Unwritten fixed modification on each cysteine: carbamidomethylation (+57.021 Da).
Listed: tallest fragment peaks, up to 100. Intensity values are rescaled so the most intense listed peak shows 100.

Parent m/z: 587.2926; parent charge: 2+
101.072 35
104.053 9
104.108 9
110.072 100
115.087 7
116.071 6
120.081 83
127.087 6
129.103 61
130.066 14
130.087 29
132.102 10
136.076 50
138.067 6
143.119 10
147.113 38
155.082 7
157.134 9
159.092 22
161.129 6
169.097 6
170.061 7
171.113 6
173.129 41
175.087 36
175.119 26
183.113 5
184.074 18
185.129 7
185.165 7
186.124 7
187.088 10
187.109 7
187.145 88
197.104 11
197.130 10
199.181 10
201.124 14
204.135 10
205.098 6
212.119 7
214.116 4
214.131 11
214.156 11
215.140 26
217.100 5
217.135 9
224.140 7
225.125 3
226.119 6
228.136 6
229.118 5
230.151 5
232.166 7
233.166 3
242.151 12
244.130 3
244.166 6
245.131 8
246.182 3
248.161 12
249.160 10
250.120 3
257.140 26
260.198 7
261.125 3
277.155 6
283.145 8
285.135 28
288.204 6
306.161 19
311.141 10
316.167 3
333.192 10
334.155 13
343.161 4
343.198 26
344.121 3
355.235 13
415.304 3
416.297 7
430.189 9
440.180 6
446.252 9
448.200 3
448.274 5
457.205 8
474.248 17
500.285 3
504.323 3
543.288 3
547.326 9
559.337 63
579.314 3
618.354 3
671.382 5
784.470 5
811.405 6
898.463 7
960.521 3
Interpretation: HFYFMSLTK
Certainty: 99%
Could also be: nothing close
PTMs: none; Error: +1.5 ppm; Bond coverage: 6 of 8; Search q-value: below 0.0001; Taxon: Neurospora crassa; Neutral mass: 1172.571 Da; Order not fixed by the main ion series: H1-F2, S6-L7
Peak assignments: 104.053 is imm(M), 110.072 is imm(H), 120.081 is imm(F), 129.103 is y_1-18, 130.087 is y_1-17, 136.076 is imm(Y), 147.113 is y_1, 230.151 is y_2-18, 248.161 is y_2, 257.140 is a_2, 285.135 is b_2, 430.189 is b_3-18, 448.200 is b_3, 448.274 is y_4, 579.314 is y_5

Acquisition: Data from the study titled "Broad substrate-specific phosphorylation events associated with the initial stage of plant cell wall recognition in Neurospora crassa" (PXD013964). Species sampled: Neurospora crassa. Sample details: strain: FGSC 2489; genotype: wild type; medium: Vogel's salts, pre-grown on 2% sucrose; treatment: cellobiose; dose: 0.5%; time: 2 minute. Digestion of the proteins employed trypsin. Which instrument? Q Exactive.